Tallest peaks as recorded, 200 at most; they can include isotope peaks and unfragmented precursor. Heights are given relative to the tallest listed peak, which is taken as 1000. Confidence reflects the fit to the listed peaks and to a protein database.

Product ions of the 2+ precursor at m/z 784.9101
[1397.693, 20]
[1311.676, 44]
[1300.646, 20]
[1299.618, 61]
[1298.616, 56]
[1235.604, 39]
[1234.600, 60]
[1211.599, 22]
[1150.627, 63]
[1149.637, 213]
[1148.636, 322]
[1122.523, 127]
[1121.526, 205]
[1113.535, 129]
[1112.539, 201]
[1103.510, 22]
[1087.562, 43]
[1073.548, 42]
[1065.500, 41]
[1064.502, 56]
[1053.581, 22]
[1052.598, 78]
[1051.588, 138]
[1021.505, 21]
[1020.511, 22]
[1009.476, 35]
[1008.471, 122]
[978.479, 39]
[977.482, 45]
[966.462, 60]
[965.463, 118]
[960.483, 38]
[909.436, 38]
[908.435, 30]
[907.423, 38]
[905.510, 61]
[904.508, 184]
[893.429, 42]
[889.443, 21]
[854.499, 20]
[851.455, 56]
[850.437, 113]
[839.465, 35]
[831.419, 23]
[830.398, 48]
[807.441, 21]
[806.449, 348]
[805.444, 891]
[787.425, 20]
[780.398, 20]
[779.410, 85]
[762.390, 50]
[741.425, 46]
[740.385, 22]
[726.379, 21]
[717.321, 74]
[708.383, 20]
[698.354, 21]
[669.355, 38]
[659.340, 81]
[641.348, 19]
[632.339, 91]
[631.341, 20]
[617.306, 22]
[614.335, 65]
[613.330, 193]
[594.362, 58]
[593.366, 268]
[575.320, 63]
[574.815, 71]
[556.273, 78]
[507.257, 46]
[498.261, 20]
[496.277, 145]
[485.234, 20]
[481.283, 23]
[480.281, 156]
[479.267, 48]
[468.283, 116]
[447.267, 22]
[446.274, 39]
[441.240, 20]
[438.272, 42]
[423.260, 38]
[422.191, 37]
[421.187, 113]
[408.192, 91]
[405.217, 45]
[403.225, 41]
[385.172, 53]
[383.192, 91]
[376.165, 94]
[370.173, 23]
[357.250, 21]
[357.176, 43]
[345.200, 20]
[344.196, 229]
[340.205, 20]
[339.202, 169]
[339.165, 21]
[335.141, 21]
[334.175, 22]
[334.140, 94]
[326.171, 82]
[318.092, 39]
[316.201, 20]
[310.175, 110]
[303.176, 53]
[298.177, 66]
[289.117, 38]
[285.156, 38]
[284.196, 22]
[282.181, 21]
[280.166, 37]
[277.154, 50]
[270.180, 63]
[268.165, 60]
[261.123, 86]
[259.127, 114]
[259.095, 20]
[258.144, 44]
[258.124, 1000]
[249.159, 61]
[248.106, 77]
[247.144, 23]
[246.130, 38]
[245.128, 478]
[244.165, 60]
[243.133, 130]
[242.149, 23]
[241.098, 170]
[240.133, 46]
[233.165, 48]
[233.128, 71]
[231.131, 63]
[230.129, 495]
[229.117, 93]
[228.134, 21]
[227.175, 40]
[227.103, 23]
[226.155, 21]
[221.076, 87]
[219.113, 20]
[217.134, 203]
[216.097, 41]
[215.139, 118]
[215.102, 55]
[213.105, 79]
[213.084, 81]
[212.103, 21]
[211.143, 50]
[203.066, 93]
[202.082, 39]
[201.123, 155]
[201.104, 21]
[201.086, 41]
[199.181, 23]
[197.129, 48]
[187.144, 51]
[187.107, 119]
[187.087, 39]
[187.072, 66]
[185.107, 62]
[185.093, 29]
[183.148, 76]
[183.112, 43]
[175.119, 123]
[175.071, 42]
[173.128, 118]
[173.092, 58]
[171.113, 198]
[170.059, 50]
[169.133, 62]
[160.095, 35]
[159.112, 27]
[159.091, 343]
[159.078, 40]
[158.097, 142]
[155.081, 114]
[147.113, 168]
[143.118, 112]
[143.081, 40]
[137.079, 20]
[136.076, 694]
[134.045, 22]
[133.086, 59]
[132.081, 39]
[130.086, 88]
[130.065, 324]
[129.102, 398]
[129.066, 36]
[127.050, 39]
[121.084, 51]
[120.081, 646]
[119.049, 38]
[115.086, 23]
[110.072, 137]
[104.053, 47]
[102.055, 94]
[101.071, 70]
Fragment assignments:
mz,ion
147.11,y1 +K
310.18,y2 +Y
423.26,y3 +L
480.28,y4 +G
593.37,y5 +I
805.44,y7 +PD
403.23,y7++
904.51,y8 +V
1051.59,y9 +F
1148.64,y10 +P
574.82,y10++
258.12,b2 +WA
421.19,b3 +Y
129.10,y1-H2O
130.09,y1-NH3
787.43,y7-H2O
230.13,a2
143.12,int. IG-CO
169.13,int. VP-CO
171.11,int. IG
197.13,int. VP
201.12,int. DI-CO
217.13,int. PF-CO
229.12,int. DI
233.13,int. YP-CO
245.13,int. PF
247.14,int. FV
249.16,int. LY-CO
261.12,int. YP
277.15,int. LY
284.20,int. IGL
326.17,int. PDI
334.18,int. GLY
344.20,int. PFV
383.19,int. PDIG
408.19,int. YPF
496.28,int. PDIGL
507.26,int. YPFV
556.27,int. PFVPD
659.34,int. PDIGLY
669.36,int. PFVPDI
120.08,F immonium
136.08,Y immonium
159.09,W immonium
121.08,F immonium isotope
137.08,Y immonium isotope
160.10,W immonium isotope
231.13,a2 isotope
246.13,int. PF isotope
259.13,b2 isotope
345.20,int. PFV isotope
422.19,b3 isotope
481.28,y4 isotope
575.32,y10++ isotope
806.45,y7 isotope
905.51,y8 isotope
1052.60,y9 isotope
1149.64,y10 isotope
What it could be:
1) WAYPFVPDIGLYK, 0.99
Mods: none; Elemental formula: C80H109N15O18; Calculated monoisotopic mass: 1567.8075 Da; Explained intensity: 55%; Bonds covered: 10 of 12; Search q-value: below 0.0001; Order not shown by the fragments: W1-A2, P7-D8

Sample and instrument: The sample is from Drosophila melanogaster. The protease here was trypsin. MS2 spectra: HCD, acquired on Q Exactive.